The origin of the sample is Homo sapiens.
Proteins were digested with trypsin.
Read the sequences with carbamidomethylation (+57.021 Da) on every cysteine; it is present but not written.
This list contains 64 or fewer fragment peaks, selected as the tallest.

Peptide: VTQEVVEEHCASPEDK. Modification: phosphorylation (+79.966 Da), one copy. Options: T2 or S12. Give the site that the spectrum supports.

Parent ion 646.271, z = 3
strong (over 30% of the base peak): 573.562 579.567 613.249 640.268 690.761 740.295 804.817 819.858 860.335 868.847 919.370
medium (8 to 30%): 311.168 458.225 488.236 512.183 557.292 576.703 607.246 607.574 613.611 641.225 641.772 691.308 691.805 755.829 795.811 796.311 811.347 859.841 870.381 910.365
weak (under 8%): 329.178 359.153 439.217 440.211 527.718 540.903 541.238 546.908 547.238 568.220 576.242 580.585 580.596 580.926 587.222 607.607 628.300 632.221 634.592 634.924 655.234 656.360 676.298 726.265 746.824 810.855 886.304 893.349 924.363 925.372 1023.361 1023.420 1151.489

The modification is located at S12, i.e. VTQEVVEEHCAS[Phospho]PEDK. Compatible with y11++ at 690.761, y13++ at 804.817 and y14++ at 868.847: S12. Not compatible: T2.

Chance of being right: 0.99
Matched peaks:
y4: 488.24
y5: 655.23
y6: 726.27
y7: 886.30
y8: 1023.36
y8++: 512.18
y9++: 576.70
y10++: 641.23
y11++: 690.76
y12++: 740.30
y13++: 804.82
y14++: 868.85
y14+++: 579.57
y15++: 919.37
y15+++: 613.25
b3: 329.18
b4: 458.23
b5: 557.29
b6: 656.36
y6-H3PO4: 628.30
y9-H3PO4++: 527.72
y10-H2O++: 632.22
y11-H3PO4++: 641.77
y12-H3PO4++: 691.31
y13-H3PO4++: 755.83
y13-H2O++: 795.81
y13-NH3++: 796.31
y14-H3PO4++: 819.86
y14-H2O++: 859.84
y14-NH3++: 860.34
y15-H3PO4++: 870.38
y15-H2O++: 910.37
b3-H2O: 311.17
b4-H2O: 440.21
b12-H3PO4++: 676.30
prec-H3PO4+++: 613.61
prec-H2O+++: 640.27
y12-H3PO4++ isotope: 691.81